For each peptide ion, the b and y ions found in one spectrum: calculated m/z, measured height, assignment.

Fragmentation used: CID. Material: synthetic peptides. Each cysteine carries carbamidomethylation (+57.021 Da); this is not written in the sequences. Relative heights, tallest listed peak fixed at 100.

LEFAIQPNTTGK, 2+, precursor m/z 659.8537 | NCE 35
[243.134,10] [b2]
[305.182,4] [y3]
[373.196,2] [y7²⁺]
[390.202,11] [b3]
[406.230,3] [y4]
[429.738,5] [y8²⁺]
[461.239,28] [b4]
[465.256,1] [y9²⁺]
[520.273,3] [y5]
[538.790,32] [y10²⁺]
[574.324,49] [b5]
[603.312,23] [y11²⁺]
[617.325,100] [y6]
[702.382,41] [b6]
[745.384,68] [y7]
[799.435,1] [b7]
[858.468,39] [y8]
[913.478,3] [b8]
[929.505,22] [y9]
[1014.525,4] [b9]
[1076.573,22] [y10]
[1115.573,4] [b10]
[1172.595,12] [b11]

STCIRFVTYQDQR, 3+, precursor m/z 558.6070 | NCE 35
[175.119,2] [y1]
[189.087,6] [b2]
[273.635,3] [y4²⁺]
[303.178,32] [y2]
[349.118,2] [b3]
[355.167,11] [y5²⁺]
[383.189,2] [b6²⁺]
[405.691,9] [y6²⁺]
[418.204,29] [y3]
[432.723,25] [b7²⁺]
[455.225,1] [y7²⁺]
[462.202,2] [b4]
[483.247,15] [b8²⁺]
[528.759,3] [y8²⁺]
[546.263,39] [y4]
[564.779,2] [b9²⁺]
[606.810,7] [y9²⁺]
[618.303,7] [b5]
[628.808,6] [b10²⁺]
[663.352,24] [y10²⁺]
[686.322,13] [b11²⁺]
[709.326,20] [y5]
[743.367,100] [y11²⁺]
[750.351,3] [b12²⁺]
[765.371,4] [b6]
[793.891,3] [y12²⁺]
[810.374,37] [y6]
[864.440,12] [b7]
[909.442,1] [y7]
[965.487,7] [b8]
[1128.551,1] [b9]

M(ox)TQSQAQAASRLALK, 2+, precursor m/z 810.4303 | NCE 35
[260.197,22] [y2]
[331.234,17] [y3]
[377.149,22] [b3]
[379.748,11] [y7²⁺]
[415.266,11] [y8²⁺]
[444.318,28] [y4]
[464.181,17] [b4]
[514.814,11] [y10²⁺]
[578.844,11] [y11²⁺]
[588.775,33] [b11²⁺]
[592.240,17] [b5]
[600.419,39] [y5]
[622.359,28] [y12²⁺]
[645.317,61] [b12²⁺]
[663.277,39] [b6]
[680.836,67] [b13²⁺]
[686.389,78] [y13²⁺]
[687.451,83] [y6]
[736.913,33] [y14²⁺]
[737.378,100] [b14²⁺]
[758.488,72] [y7]
[829.525,72] [y8]
[862.372,22] [b8]
[933.409,33] [b9]
[957.584,56] [y9]
[1020.441,11] [b10]
[1028.621,94] [y10]
[1156.680,33] [y11]
[1176.543,28] [b11]
[1243.712,44] [y12]
[1289.627,22] [b12]
[1360.664,72] [b13]
[1371.770,6] [y13]
[1472.818,11] [y14]
[1473.748,50] [b14]

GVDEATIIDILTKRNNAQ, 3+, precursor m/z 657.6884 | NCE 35
[272.124,3] [b3]
[401.167,2] [b4]
[416.225,2] [y7²⁺]
[472.204,3] [b5]
[472.767,2] [y8²⁺]
[529.309,2] [y9²⁺]
[573.251,2] [b6]
[586.823,4] [y10²⁺]
[602.300,2] [y5]
[643.365,10] [y11²⁺]
[686.336,2] [b7]
[699.907,11] [y12²⁺]
[730.395,2] [y6]
[750.431,29] [y13²⁺]
[785.949,29] [y14²⁺]
[799.420,2] [b8]
[850.471,15] [y15²⁺]
[907.984,100] [y16²⁺]

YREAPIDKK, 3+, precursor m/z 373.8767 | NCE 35
[138.108,16] [y2²⁺]
[147.113,7] [y1]
[195.621,1] [y3²⁺]
[225.111,6] [b3²⁺]
[252.163,1] [y4²⁺]
[260.629,23] [b4²⁺]
[275.208,34] [y2]
[300.689,74] [y5²⁺]
[309.156,100] [b5²⁺]
[320.172,5] [b2]
[336.208,40] [y6²⁺]
[365.698,19] [b6²⁺]
[390.235,53] [y3]
[400.729,1] [y7²⁺]
[423.211,37] [b7²⁺]
[449.214,33] [b3]
[478.780,1] [y8²⁺]
[487.259,2] [b8²⁺]
[503.319,34] [y4]
[520.251,76] [b4]
[600.372,29] [y5]
[617.304,5] [b5]
[730.388,2] [b6]
[845.415,17] [b7]

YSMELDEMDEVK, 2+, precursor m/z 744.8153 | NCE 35
[246.181,4] [y2]
[251.103,5] [b2]
[375.224,7] [y3]
[375.671,1] [y6²⁺]
[382.143,2] [b3]
[490.251,17] [y4]
[511.186,17] [b4]
[619.768,40] [y10²⁺]
[621.291,19] [y5]
[624.270,18] [b5]
[663.284,6] [y11²⁺]
[750.334,4] [y6]
[865.361,100] [y7]
[868.339,8] [b7]
[978.445,75] [y8]
[999.380,8] [b8]
[1107.487,47] [y9]
[1114.407,11] [b9]
[1238.528,43] [y10]
[1243.449,8] [b10]
[1325.560,11] [y11]
[1342.518,14] [b11]

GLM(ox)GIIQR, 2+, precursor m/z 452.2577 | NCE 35
[171.113,4] [b2]
[175.119,7] [y1]
[303.178,14] [y2]
[318.148,20] [b3]
[367.205,100] [y6²⁺]
[375.170,5] [b4]
[416.262,55] [y3]
[423.747,22] [y7²⁺]
[488.254,29] [b5]
[529.346,8] [y4]
[586.367,65] [y5]
[601.338,11] [b6]
[729.396,7] [b7]
[733.403,16] [y6]

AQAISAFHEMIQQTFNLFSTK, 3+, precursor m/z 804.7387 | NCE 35
[248.160,1] [y2]
[271.140,6] [b3]
[335.193,14] [y3]
[384.224,4] [b4]
[471.256,1] [b5]
[482.261,15] [y4]
[542.293,2] [b6]
[543.285,7] [y9²⁺]
[595.345,7] [y5]
[600.298,6] [b11²⁺]
[607.314,13] [y10²⁺]
[664.327,38] [b12²⁺]
[709.388,20] [y6]
[728.356,24] [b13²⁺]
[729.376,8] [y12²⁺]
[778.880,24] [b14²⁺]
[826.421,2] [b8]
[852.414,7] [b15²⁺]
[856.456,49] [y7]
[862.427,5] [y14²⁺]
[909.436,10] [b16²⁺]
[935.961,4] [y15²⁺]
[955.463,2] [b9]
[957.504,36] [y8]
[965.978,44] [b17²⁺]
[971.480,11] [y16²⁺]
[1014.996,22] [y17²⁺]
[1039.512,58] [b18²⁺]
[1071.538,37] [y18²⁺]
[1083.028,11] [b19²⁺]
[1085.563,26] [y9]
[1086.504,30] [b10]
[1107.057,100] [y19²⁺]
[1133.552,6] [b20²⁺]
[1199.588,22] [b11]
[1213.621,9] [y10]
[1326.705,2] [y11]
[1327.646,7] [b12]

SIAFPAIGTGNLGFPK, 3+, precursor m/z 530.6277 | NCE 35
[201.123,91] [b2]
[272.160,9] [b3]
[419.229,9] [b4]
[502.282,18] [y10²⁺]
[587.319,9] [b6]
[695.380,100] [y14²⁺]